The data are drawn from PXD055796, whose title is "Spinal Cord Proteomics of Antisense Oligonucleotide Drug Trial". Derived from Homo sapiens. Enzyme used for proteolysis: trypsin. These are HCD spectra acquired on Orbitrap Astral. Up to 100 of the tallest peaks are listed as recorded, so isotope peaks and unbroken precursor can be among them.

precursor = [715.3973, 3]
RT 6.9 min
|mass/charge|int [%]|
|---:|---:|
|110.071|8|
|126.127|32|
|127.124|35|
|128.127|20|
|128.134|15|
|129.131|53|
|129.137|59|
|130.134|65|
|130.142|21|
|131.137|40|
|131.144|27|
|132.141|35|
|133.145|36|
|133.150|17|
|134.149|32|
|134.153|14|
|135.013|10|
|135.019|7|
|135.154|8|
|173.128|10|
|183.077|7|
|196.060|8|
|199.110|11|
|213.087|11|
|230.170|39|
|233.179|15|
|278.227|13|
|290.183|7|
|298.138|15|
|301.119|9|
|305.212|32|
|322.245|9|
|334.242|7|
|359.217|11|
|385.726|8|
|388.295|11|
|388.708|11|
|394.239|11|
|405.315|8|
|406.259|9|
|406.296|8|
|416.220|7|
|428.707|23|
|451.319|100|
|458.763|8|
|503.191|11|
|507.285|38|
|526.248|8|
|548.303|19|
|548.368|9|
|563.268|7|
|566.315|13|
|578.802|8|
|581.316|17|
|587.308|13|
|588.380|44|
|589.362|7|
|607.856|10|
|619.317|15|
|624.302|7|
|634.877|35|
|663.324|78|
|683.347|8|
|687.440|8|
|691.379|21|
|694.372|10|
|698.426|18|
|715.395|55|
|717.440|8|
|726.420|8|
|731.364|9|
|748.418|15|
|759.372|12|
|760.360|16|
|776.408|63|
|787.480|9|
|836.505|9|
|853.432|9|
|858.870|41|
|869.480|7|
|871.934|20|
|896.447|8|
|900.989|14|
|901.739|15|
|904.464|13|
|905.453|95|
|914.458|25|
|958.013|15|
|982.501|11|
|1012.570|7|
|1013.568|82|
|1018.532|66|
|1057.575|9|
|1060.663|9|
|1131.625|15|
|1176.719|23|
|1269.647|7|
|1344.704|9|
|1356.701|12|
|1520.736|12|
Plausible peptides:
1) (tmtpro)-GADDIELLPEAQHK(tmtpro) - 99%
Modifications: a TMTpro tag on the N-terminus and a TMTpro tag on K14; Elemental formula: C82[13C]14H156N20[15N]4O30; Precursor mass error: -3.2 ppm; Bond coverage: 10 of 13; Precursor neutral mass: 2143.170 Da; Termini: one end was not made by the enzyme
Ions assigned:
* 110.071 = H immonium
* 126.127 = reporter
* 127.124 = reporter
* 128.127 = reporter
* 128.134 = reporter
* 129.131 = reporter
* 129.137 = reporter
* 130.134 = reporter
* 130.142 = reporter
* 131.137 = reporter
* 131.144 = reporter
* 132.141 = reporter
* 133.145 = reporter
* 133.150 = reporter
* 134.149 = reporter
* 134.153 = reporter
* 135.154 = reporter
* 298.138 = internal PEA
* 305.212 = cleaved tag
* 334.242 = a(1)
* 385.726 = y(4)-NH3++
* 394.239 = y(4)++
* 451.319 = y(1)
* 458.763 = y(5)++
* 507.285 = y(6)++
* 548.303 = b(3)
* 588.380 = y(2)
* 663.324 = b(4)
* 698.426 = y(3)-H2O
* 715.395 = prec+++
* 748.418 = a(5)
* 776.408 = b(5)
* 787.480 = y(4)
* 905.453 = b(6)
* 1013.568 = y(6)
* 1018.532 = b(7)
* 1131.625 = b(8)